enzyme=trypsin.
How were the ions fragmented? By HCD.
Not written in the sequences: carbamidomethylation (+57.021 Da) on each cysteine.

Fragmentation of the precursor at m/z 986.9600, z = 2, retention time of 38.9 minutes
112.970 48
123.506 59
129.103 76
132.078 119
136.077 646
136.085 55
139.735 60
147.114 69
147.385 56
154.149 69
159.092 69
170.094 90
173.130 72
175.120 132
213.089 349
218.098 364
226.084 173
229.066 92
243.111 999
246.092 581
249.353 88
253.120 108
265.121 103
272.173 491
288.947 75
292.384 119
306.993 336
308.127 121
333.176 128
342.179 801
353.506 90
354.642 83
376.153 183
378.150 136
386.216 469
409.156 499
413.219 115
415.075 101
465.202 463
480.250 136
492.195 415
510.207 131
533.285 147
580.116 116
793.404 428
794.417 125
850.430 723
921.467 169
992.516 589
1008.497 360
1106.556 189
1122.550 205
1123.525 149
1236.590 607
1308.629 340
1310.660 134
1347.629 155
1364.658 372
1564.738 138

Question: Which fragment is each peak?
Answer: 175.12 -> y1 +R | 272.17 -> y2 +P | 386.22 -> y3 +N | 533.29 -> y4 +F | 793.40 -> y6 +PY | 850.43 -> y7 +G | 921.47 -> y8 +A | 1008.50 -> y9 +S | 1122.55 -> y10 +N | 1236.59 -> y11 +N | 1364.66 -> y12 +Q | 1564.74 -> y14 +TV | 246.09 -> b2 +NM | 409.16 -> b3 +Y | 510.21 -> b4 +T | 1347.63 -> y12-NH3 | 229.07 -> b2-NH3 | 492.20 -> b4-H2O | 218.10 -> a2 | 243.11 -> internal QN | 265.12 -> internal YT | 342.18 -> internal VQN | 136.08 -> Imm-Y

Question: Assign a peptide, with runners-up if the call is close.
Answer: NMYTVQNNSAGPYFNPR
Confidence: 0.99

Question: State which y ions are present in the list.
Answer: y1, y2, y3, y4, y6, y7, y8, y9, y10, y11, y12 and y14.

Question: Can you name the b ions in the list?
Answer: b2, b3 and b4.

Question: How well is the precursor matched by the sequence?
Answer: A theoretical m/z of 986.9521 puts the error at +8.0 ppm.

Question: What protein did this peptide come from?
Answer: Zinc finger matrin-type protein 3 (ZMAT3, Q9HA38), residues 211 to 227.